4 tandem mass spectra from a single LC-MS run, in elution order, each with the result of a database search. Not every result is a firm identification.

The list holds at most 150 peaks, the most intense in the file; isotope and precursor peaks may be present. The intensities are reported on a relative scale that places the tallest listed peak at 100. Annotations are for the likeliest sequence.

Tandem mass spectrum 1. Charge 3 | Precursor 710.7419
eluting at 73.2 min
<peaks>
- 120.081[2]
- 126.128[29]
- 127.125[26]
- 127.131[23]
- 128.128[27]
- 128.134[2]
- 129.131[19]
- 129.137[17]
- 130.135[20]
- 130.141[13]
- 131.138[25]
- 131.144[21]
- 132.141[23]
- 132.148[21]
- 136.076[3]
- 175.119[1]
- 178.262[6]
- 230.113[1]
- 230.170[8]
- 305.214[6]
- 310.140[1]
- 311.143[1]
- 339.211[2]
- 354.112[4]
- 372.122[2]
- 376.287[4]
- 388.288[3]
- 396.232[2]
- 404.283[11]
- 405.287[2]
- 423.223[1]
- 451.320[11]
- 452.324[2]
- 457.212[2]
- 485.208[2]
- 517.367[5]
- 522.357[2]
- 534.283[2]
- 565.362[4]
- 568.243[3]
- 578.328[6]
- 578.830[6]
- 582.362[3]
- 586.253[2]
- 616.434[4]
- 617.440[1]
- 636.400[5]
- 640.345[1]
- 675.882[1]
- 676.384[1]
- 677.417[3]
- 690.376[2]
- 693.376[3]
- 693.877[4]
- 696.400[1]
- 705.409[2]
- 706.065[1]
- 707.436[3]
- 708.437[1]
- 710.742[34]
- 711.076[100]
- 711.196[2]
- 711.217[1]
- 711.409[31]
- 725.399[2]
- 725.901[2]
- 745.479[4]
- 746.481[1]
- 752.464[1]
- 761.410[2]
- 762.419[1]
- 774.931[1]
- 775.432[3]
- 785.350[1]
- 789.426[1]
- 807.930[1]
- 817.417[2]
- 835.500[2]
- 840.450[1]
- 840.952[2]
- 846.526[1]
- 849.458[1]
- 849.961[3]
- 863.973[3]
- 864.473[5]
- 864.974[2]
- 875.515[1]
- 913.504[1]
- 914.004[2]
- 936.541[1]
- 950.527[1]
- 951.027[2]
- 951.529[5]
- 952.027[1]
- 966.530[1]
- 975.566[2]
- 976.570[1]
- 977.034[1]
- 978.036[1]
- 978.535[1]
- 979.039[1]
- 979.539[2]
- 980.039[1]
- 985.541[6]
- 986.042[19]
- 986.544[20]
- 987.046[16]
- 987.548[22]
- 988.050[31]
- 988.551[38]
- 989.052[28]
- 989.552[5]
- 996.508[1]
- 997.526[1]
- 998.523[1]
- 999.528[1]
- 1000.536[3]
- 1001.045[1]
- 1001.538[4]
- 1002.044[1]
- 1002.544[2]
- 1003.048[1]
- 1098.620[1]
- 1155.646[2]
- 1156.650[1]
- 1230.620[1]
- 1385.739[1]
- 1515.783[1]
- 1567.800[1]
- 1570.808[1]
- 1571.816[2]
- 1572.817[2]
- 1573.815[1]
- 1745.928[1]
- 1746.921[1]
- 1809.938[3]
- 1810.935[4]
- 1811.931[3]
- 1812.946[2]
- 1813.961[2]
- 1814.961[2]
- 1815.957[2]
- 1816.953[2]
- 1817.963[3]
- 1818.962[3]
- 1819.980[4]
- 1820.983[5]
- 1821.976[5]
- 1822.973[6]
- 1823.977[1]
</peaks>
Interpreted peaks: nothing assigned
Peptide candidates: no reliable match

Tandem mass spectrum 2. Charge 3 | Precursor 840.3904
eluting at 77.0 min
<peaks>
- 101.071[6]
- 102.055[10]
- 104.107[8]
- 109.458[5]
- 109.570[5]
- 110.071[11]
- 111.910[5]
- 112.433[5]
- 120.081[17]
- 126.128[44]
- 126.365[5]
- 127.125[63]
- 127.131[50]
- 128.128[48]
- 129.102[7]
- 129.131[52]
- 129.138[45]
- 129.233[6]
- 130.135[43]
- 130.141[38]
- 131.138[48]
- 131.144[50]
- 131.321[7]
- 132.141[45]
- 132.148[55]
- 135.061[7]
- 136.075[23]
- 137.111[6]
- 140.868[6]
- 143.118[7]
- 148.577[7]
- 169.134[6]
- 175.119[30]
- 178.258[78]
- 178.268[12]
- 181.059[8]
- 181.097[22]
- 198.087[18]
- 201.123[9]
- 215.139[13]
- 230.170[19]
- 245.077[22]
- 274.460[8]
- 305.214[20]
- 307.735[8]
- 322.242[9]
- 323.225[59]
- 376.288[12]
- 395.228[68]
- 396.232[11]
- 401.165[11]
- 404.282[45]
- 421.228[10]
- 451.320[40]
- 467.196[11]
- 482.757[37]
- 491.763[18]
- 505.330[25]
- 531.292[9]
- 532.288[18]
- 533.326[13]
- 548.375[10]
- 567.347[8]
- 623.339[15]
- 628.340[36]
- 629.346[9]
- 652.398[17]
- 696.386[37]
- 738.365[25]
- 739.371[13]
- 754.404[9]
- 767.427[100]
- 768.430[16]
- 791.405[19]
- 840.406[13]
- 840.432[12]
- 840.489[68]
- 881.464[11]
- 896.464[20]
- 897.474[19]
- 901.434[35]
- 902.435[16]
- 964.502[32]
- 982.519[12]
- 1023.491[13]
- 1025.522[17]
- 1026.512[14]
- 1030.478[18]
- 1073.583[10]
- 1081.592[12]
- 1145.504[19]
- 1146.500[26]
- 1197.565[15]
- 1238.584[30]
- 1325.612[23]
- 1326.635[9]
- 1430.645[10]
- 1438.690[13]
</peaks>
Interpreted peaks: 215.14 y2, 404.28 b1, 505.33 b2, 652.40 b3, 767.43 b4, 896.46 b5, 1025.52 b6, 395.23 y4-CH4SO, 623.34 y6-CH4SO, 738.37 y7-CH4SO, 901.43 y8-CH4SO, 1030.48 y9-CH4SO, 1145.50 y10-CH4SO, 376.29 a1, 102.06 immonium E, 120.08 immonium F, 136.08 immonium Y, 305.21 cleaved tag, 126.13 reporter, 127.13 reporter, 127.13 reporter, 128.13 reporter, 129.13 reporter, 129.14 reporter, 130.14 reporter, 130.14 reporter, 131.14 reporter, 131.14 reporter, 132.14 reporter, 132.15 reporter, 396.23 y4-CH4SO isotope, 739.37 y7-CH4SO isotope, 768.43 b4 isotope, 897.47 b5 isotope, 902.44 y8-CH4SO isotope, 1146.50 y10-CH4SO isotope
Peptide candidates:
1. (+304.21)-VTFDEENGLDEYDEVPM(+15.99)PV via the M+1 peak 0.55
2. (+304.21)-VTFDEEN(+0.98)GLDEYDEVPM(+15.99)PV 0.20
3. (+304.21)-VTFDEENGLDEYDEVP(+15.99)MPV via the M+1 peak 0.05
Protein match: Band 3 anion transport protein (Slc4a1, P04919) | Species: Mus musculus

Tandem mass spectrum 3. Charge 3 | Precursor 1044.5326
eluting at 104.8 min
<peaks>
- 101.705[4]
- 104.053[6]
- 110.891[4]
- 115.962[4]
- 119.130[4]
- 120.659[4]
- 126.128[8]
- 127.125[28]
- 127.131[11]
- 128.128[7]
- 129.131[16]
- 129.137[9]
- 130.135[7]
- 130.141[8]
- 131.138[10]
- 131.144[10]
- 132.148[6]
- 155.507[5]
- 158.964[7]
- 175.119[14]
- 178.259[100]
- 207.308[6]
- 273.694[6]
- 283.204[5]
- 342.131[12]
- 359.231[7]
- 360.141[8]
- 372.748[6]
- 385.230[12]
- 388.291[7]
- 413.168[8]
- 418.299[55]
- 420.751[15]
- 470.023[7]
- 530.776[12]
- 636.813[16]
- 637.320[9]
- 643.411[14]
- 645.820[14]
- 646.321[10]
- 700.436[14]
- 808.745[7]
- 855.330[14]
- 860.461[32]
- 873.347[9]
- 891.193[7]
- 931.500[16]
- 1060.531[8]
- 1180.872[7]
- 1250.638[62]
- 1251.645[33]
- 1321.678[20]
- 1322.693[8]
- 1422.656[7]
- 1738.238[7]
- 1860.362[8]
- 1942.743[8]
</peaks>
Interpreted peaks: 175.12 y1, 1250.64 y11, 1321.68 y12, 418.30 b1, 643.41 b3, 700.44 b4, 860.46 b5, 931.50 b6, 342.13 EQ(+0.98)T-H2O internal, 360.14 EQ(+0.98)T internal, 104.05 immonium M, 126.13 reporter, 127.13 reporter, 127.13 reporter, 128.13 reporter, 129.13 reporter, 129.14 reporter, 130.14 reporter, 130.14 reporter, 131.14 reporter, 131.14 reporter, 132.15 reporter, 1251.65 y11 isotope, 1322.69 y12 isotope
Peptide candidates:
1. (+304.21)-LPQGC(+57.02)AEQ(+0.98)TMIYLAPTLTASNYLDR 0.70
2. (+304.21)-LPQGC(+57.02)AEQTMIYLAPTLTASNYLDR via the M+1 peak 0.20
Deamidation and a 13C precursor both add about 1 Da.
Protein match: Complement C4-B (C4b, P01029) | Species: Mus musculus

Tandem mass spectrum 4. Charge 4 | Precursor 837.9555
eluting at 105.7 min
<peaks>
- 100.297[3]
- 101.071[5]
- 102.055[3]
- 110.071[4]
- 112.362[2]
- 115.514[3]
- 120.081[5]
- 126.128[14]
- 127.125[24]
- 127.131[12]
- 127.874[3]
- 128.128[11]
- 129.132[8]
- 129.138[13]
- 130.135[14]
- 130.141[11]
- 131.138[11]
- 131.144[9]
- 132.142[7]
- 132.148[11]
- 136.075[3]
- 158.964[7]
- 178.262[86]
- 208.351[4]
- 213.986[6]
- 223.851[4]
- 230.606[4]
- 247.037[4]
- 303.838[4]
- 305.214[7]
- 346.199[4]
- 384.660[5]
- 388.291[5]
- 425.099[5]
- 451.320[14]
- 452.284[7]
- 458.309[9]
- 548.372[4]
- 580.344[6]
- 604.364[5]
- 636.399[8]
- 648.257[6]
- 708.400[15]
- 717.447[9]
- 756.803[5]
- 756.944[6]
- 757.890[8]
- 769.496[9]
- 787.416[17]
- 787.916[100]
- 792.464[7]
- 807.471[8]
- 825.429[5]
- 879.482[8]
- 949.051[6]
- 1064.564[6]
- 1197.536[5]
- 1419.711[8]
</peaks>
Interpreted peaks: 458.31 y4, 756.94 y10²⁺, 792.46 y11²⁺, 949.05 y14²⁺, 452.28 b1, 580.34 b2, 708.40 b3, 807.47 b4, 1064.56 b6, 101.07 immonium Q, 102.06 immonium E, 110.07 immonium H, 120.08 immonium F, 305.21 cleaved tag, 126.13 reporter, 127.13 reporter, 127.13 reporter, 128.13 reporter, 129.13 reporter, 129.14 reporter, 130.14 reporter, 130.14 reporter, 131.14 reporter, 131.14 reporter, 132.14 reporter, 132.15 reporter
Peptide candidates:
1. (+304.21)-FQQVQEQMEAEIAHLK(+304.21)QEN(+0.98)GILR 0.85
Error: +4.1 ppm | Protein match: Kinectin (Ktn1, Q61595) | Species: Mus musculus

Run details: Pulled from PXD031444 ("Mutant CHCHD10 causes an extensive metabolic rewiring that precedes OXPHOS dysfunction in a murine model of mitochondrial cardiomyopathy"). Derived from Mus musculus. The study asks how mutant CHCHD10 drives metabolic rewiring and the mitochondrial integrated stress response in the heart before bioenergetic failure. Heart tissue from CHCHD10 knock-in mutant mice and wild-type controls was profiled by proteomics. Experimental condition: material: heart. Proteins were proteolysed with trypsin. For these measurements the instrument was Orbitrap Fusion Lumos and fragmentation was done by HCD.